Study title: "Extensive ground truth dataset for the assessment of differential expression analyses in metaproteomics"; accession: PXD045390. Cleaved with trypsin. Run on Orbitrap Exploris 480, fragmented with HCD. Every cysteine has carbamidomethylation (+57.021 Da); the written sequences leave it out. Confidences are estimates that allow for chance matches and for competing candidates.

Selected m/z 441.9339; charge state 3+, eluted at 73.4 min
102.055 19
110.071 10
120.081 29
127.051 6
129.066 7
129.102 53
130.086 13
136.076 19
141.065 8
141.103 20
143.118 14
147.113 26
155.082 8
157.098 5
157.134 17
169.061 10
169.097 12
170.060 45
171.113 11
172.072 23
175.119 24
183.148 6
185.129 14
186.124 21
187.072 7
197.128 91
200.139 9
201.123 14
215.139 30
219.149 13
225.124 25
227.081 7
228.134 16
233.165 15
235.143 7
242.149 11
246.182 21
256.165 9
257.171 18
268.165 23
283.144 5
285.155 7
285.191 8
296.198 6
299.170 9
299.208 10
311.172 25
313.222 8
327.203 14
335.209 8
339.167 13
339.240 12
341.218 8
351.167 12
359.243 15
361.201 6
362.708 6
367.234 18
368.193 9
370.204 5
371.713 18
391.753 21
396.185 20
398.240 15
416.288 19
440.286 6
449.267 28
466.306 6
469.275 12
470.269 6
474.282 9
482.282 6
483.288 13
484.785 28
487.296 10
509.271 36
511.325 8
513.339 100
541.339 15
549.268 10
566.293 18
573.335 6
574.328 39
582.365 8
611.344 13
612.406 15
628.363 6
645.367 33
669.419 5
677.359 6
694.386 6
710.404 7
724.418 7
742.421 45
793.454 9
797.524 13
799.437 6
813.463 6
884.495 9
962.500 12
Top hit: IAGVVAAPASQLAR 90%
Elemental formula: C58H102N18O17; Precursor mass error: +9.7 ppm; Bonds covered: 11 of 13; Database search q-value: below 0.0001; Observed mass: 1322.780 Da; Order not shown by the fragments: I1-A2, L12-A13
Interpreted peaks: 157.13 a2+, 175.12 y1+, 185.13 b2+, 242.15 b3+, 313.22 a4+, 341.22 b4+, 359.24 y3+, 362.71 y7-H2O++, 371.71 y7++, 440.29 b5+, 470.27 y4-NH3+, 483.29 y10-H2O++, 487.30 y4+, 511.33 b6+, 574.33 y5+, 582.37 b7+, 645.37 y6+, 724.42 y7-H2O+, 742.42 y7+, 813.46 y8+, 884.50 y9+